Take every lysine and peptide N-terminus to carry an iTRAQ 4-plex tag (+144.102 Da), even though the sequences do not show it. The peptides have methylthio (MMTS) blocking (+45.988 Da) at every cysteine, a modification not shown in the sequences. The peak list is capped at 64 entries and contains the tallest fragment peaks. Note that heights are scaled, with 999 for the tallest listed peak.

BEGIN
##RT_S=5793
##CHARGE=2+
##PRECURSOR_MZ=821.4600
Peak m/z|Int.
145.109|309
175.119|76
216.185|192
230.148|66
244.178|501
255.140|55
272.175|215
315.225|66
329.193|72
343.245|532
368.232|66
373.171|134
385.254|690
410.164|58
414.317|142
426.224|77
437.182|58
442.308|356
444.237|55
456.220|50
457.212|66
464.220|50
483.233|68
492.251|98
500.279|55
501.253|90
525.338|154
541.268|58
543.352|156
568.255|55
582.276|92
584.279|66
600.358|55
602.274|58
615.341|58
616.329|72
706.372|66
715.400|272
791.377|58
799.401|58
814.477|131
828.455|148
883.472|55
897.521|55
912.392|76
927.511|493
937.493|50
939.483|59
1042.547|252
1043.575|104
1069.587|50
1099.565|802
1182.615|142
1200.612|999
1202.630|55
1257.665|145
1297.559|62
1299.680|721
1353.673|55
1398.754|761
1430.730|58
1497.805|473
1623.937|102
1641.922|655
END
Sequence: VVVTGDVTQVDLPR (high)
PTMs: only the fixed ones
Calculated mass: 1640.9219 Da
Precursor mass error: -10.0 ppm
Explained intensity: 78%
Bonds covered: 12 of 13
Measured neutral mass: 1640.905 Da
Order taken from the database: T8-Q9
Assignments:
  175.119 y1
  272.175 y2
  385.254 y3
  500.279 y4
  828.455 y7
  927.511 y8
  1042.547 y9
  1099.565 y10
  1200.612 y11
  1299.680 y12
  1398.754 y13
  244.178 b1
  343.245 b2
  442.308 b3
  543.352 b4
  715.400 b6
  814.477 b7
  1043.575 b9
  1257.665 b11
  255.140 y2-NH3
  368.232 y3-NH3
  1182.615 y11-H2O
  525.338 b4-H2O
  897.521 b8-H2O
  216.185 a1
  414.317 a3
  1641.922 precursor
  373.171 int VTGD
  145.109 intact tag

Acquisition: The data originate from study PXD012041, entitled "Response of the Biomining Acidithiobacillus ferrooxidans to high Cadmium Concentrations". The sample was prepared from Acidithiobacillus ferrooxidans ATCC 53993. The study asks how the biomining acidophile Acidithiobacillus ferrooxidans ATCC 53993 copes with high cadmium concentrations. Cells grown without cadmium, cells adapted to 100 mM CdSO4 and cells given a 60 min shock in 75 mM CdSO4 were compared by iTRAQ 4-plex quantitative proteomics. The three labelled samples were pooled into one mix, which was injected three times as technical replicates. The sample: strain: ATCC 53993; material: cells; itraq mix: control (114), adapted to 100 mM CdSO4 (115), 60 min shock in 75 mM CdSO4 (116). Proteins were subjected to digestion with trypsin. The spectra were recorded on TripleTOF 5600.